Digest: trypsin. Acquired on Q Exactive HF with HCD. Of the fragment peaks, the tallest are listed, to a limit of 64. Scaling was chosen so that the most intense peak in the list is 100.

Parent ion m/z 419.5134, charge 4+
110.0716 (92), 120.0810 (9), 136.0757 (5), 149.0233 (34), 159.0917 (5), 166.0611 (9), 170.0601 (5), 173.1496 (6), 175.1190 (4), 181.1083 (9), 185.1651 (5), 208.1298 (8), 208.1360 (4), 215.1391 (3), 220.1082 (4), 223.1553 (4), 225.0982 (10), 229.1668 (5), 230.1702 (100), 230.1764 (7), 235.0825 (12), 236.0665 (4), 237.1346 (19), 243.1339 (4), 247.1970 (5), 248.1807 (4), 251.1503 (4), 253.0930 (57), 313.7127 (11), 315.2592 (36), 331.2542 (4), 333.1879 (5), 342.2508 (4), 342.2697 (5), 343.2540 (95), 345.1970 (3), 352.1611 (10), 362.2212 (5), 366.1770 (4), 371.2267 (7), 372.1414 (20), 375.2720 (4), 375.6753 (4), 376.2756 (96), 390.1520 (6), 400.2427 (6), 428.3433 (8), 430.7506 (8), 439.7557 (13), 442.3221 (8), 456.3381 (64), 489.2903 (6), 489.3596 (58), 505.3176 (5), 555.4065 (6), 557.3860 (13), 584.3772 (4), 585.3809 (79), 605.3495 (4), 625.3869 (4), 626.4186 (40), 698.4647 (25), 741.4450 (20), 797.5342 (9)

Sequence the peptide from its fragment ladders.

The neutral mass is 1674.024 Da for the 4+ precursor at m/z 419.5134.

Here is the y series, read from the C-terminus and starting from water plus a proton (19.018):
y1 376.2756: +357.2578 = K(+229.16)
y2 489.3596: +113.0840 = L/I
y3 626.4186: +137.0590 = H
y4 741.4450: +115.0264 = D
From the end of the y ladder to the whole peptide (MH+): 933.59 = residues left unassigned

From the N-terminus, the b series, with one proton (1.007) as its origin:
b1 343.2540: +342.2467 = L/I with the terminal +229.16
b2 456.3381: +113.0841 = L/I
b3 585.3809: +129.0428 = E
b4 698.4647: +113.0838 = L/I
b5 797.5342: +99.0695 = V

Joining the ladders at b 797.5342 and y 741.4450: 137.06 = H

For the matched peptide, [+229.1629]-ILELVHDHLK[+229.1629], the calculated mass is 1674.023 Da. Note that the steps do not separate L from I.

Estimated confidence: secure
Assigned peaks:
| m/z | ion |
|---|---|
| 110.0716 | imm. H |
| 215.1391 | int. LE-CO |
| 223.1553 | int. HL-CO |
| 225.0982 | int. HD-CO |
| 230.1702 | intact tag |
| 237.1346 | int. VH |
| 243.1339 | int. LE |
| 251.1503 | int. HL |
| 253.0930 | int. HD |
| 313.7127 | y3++ |
| 315.2592 | a1+ |
| 343.2540 | b1+ |
| 352.1611 | int. VHD |
| 362.2212 | y4-H2O++ |
| 366.1770 | int. DHL |
| 371.2267 | y4++ |
| 376.2756 | y1+ |
| 390.1520 | int. HDH |
| 428.3433 | a2+ |
| 430.7506 | y5-H2O++ |
| 439.7557 | y5++ |
| 456.3381 | b2+ |
| 489.2903 | y6++ |
| 489.3596 | y2+ |
| 557.3860 | a3+ |
| 585.3809 | b3+ |
| 626.4186 | y3+ |
| 698.4647 | b4+ |
| 741.4450 | y4+ |
| 797.5342 | b5+ |